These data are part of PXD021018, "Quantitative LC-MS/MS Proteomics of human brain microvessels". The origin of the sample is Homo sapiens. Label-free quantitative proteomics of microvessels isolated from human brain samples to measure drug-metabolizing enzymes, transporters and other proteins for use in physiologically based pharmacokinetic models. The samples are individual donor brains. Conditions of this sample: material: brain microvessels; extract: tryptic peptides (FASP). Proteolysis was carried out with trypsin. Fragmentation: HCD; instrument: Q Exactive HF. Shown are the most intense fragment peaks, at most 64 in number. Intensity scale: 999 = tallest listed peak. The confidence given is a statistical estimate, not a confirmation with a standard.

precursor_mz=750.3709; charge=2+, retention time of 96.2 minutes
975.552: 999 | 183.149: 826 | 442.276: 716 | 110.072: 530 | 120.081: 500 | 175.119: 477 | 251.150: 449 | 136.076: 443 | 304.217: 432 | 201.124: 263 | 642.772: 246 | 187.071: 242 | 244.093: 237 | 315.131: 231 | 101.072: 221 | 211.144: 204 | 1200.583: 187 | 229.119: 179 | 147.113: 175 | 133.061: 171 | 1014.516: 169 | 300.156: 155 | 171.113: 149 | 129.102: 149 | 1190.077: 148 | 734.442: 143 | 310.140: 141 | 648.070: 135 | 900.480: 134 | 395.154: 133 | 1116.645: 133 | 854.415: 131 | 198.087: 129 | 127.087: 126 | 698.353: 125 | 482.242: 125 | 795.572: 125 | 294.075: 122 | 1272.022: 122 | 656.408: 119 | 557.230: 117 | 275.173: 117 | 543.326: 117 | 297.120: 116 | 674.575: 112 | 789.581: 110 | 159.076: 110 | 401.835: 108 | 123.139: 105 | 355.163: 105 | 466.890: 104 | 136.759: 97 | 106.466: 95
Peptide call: DALDANDELTPLGR
Certainty: almost certain, 99%
Other possibilities: -
Mods: none
Formula: C62H102N18O25
Theoretical neutral mass: 1498.7264 Da
Mass error: +0.6 ppm
Share of listed intensity explained: 20%
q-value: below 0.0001
Source protein: ATP-dependent RNA helicase A (DHX9, Q08211)
Protein positions: 840-853
Specificity: one end was not made by the enzyme
Residues the ladder does not order: D1-A2, D4-A5, D7-E8, P11-G13
Peak assignments:
ion	m/z
a2	159.08
y1	175.12
b2	187.07
b3	300.16
y4	442.28
y5	543.33
y6	656.41
y8	900.48
y9	1014.52
y11	1200.58